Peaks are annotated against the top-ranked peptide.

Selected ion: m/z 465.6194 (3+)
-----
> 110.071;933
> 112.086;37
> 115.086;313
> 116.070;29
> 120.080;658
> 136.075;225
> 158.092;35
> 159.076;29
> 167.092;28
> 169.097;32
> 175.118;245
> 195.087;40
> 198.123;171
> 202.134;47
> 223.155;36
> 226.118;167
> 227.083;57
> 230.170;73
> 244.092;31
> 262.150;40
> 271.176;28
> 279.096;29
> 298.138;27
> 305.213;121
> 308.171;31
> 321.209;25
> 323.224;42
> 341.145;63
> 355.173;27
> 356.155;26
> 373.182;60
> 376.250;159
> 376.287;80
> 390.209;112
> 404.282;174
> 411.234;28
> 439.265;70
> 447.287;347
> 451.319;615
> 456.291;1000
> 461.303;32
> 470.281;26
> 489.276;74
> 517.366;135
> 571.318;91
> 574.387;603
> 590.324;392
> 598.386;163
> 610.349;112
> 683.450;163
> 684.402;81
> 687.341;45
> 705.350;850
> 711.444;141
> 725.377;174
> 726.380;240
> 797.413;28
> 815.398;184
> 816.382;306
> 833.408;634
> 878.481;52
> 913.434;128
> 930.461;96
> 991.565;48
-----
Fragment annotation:
175.118,y(1)
456.291,y(4)
571.318,y(5)
684.402,y(6)
411.234,y(7) 2+
878.481,y(8)
991.565,y(9)
404.282,b(1)
517.366,b(2)
574.387,b(3)
711.444,b(4)
470.281,b(6) 2+
158.092,y(1)-NH3
271.176,y(2)-NH3
439.265,y(4)-NH3
376.287,a(1)
683.450,a(4)
308.171,internal LGH
110.071,imm. H
112.086,imm. R-NH3
305.213,whole tag
Candidate: (tmtpro)-VLGHLDPALR - firm, 99%
Mods: a TMTpro tag on the N-terminus
Mass error: -0.2 ppm
Explained intensity: 37%
Backbone bonds with an ion: 7 of 9
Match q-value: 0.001
Precursor neutral mass: 1393.836 Da
Stretches of unproven order: P7-L9

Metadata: Enzymatic digestion was performed using trypsin. The mass spectrometer was Orbitrap Exploris 480. Fragments with a clear isotope pattern were recalculated as singly charged ions.